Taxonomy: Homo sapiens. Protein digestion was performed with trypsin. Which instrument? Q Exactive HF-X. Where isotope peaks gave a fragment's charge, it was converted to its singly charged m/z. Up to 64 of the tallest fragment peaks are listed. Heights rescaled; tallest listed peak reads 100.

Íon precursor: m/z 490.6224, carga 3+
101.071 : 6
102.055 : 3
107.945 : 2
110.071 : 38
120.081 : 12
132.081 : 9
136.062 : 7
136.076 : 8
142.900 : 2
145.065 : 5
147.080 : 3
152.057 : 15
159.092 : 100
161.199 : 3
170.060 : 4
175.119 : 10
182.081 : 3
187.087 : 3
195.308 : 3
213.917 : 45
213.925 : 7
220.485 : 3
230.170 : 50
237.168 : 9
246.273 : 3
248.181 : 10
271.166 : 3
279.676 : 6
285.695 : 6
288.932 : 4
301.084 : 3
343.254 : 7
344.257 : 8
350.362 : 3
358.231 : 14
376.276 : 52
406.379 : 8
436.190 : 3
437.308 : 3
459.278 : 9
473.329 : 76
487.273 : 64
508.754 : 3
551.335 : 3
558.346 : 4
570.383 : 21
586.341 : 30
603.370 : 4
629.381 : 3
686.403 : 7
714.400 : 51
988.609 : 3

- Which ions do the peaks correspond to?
  101.071 immonium Q | 102.055 immonium E | 159.092 immonium W | 230.170 tag ion | 237.168 y2(2+) | 285.695 y3(2+) | 358.231 b1 | 376.276 y1 | 459.278 a2 | 473.329 y2 | 487.273 b2 | 558.346 a3 | 570.383 y3 | 586.341 b3 | 686.403 a4 | 714.400 b4

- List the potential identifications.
  1. (tmt)-QEVQWPPK(tmt) - 99%

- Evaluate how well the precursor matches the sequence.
  +0.7 ppm, based on a calculated m/z of 490.6221.

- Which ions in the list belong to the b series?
  b1, b2, b3 and b4.

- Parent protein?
  Involucrin (IVL, P07476), residues 576 to 583.

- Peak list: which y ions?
  y1, y2 and y3.